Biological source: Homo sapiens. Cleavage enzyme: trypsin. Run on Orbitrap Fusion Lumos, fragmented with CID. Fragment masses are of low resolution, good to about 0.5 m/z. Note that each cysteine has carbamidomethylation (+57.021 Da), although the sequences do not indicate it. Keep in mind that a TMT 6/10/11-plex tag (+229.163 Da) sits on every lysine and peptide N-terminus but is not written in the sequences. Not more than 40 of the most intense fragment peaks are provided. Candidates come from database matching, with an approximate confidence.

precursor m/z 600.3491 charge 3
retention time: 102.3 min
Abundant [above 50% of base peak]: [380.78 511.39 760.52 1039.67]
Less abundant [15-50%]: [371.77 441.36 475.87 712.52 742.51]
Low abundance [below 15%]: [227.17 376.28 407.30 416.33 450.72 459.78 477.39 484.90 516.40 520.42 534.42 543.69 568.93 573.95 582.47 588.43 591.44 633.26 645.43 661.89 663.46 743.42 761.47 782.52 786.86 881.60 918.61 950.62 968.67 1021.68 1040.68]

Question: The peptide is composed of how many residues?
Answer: Its length is 14 residues.

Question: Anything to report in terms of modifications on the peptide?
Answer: No, nothing to report.

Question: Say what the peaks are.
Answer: y1 = 376.28 | y5^2 = 380.78 | y6^2 = 416.33 | b7^2 = 441.36 | y7^2 = 459.78 | b8-H2O^2 = 475.87 | y2 = 477.39 | b8^2 = 484.90 | b9-H2O^2 = 511.39 | y3-H2O = 516.40 | b9^2 = 520.42 | y3 = 534.42 | b10^2 = 568.93 | a4 = 582.47 | y4-H2O = 645.43 | b12^2 = 661.89 | y4 = 663.46 | b13^2 = 712.52 | y5-H2O = 742.51 | y5-H2O M+1 = 743.42 | y5 = 760.52 | y5 M+1 = 761.47 | b6 = 782.52 | b7 = 881.60 | y7 = 918.61 | b8-H2O = 950.62 | b8 = 968.67 | b9-H2O = 1021.68 | b9 = 1039.67 | b9 M+1 = 1040.68

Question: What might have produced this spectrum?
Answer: PLLGGDVSAPEGTK (0.99)

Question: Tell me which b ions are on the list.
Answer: b6, b7, b8, b9, b10, b12 and b13.

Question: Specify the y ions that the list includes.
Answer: y1, y2, y3, y4, y5, y6 and y7.

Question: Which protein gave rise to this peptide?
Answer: C-Maf-inducing protein (CMIP, Q8IY22), residues 21 to 34.

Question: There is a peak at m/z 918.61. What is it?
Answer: mz=918.61; ion=y7; description=the last 7 residues (SAPEGTK), charge 1+